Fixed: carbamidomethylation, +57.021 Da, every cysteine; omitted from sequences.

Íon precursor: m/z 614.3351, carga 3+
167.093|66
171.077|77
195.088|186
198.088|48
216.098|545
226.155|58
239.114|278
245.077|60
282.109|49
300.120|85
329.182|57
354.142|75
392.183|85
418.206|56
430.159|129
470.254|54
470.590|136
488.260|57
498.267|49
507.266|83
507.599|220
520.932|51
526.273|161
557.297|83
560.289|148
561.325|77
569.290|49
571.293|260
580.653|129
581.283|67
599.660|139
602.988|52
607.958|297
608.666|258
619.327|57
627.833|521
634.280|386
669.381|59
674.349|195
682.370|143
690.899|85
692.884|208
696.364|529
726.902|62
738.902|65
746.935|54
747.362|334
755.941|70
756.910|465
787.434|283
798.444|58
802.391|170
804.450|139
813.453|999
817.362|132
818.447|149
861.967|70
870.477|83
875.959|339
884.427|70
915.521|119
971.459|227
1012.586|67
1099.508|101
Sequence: TNLQERSPKIERAALD
Posterior probability: 99%
Elemental formula: C77H133N25O27 | Monoisotopic mass: 1839.9803 Da | Matched intensity: 36% | Backbone bonds with an ion: 9 of 15 | Source protein: Low-density lipoprotein receptor-related protein 6 (Lrp6, O88572) | Organism: Mus musculus | Measured neutral mass: 1839.983 Da
Marked peaks:
167.093|66 [unknown]
171.077|77 [unknown]
195.088|186 [unknown]
198.088|48 [b2-H2O]
216.098|545 [b2]
226.155|58 [unknown]
239.114|278 [unknown]
245.077|60 [unknown]
282.109|49 [unknown]
300.120|85 [unknown]
329.182|57 [b3]
354.142|75 [unknown]
392.183|85 [unknown]
418.206|56 [unknown]
430.159|129 [unknown]
470.254|54 [unknown]
470.590|136 [unknown]
488.260|57 [unknown]
498.267|49 [unknown]
507.266|83 [unknown]
507.599|220 [unknown]
520.932|51 [unknown]
526.273|161 [unknown]
557.297|83 [unknown]
560.289|148 [unknown]
561.325|77 [unknown]
569.290|49 [unknown]
571.293|260 [unknown]
580.653|129 [y15(3+)]
581.283|67 [unknown]
599.660|139 [unknown]
602.988|52 [unknown]
607.958|297 [unknown]
608.666|258 [parent-NH3(3+)]
619.327|57 [unknown]
627.833|521 [unknown]
634.280|386 [unknown]
669.381|59 [unknown]
674.349|195 [y6]
682.370|143 [unknown]
690.899|85 [unknown]
692.884|208 [y12(2+)]
696.364|529 [unknown]
726.902|62 [b12(2+)]
738.902|65 [unknown]
746.935|54 [unknown]
747.362|334 [unknown]
755.941|70 [unknown]
756.910|465 [y13(2+)]
787.434|283 [y7]
798.444|58 [unknown]
802.391|170 [unknown]
804.450|139 [y14-H2O(2+)]
813.453|999 [y14(2+)]
817.362|132 [unknown]
818.447|149 [unknown]
861.967|70 [y15-NH3(2+)]
870.477|83 [y15(2+)]
875.959|339 [unknown]
884.427|70 [unknown]
915.521|119 [y8]
971.459|227 [unknown]
1012.586|67 [y9]
1099.508|101 [unknown]

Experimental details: Digestion enzyme: none used. Spectra were acquired on Q Exactive.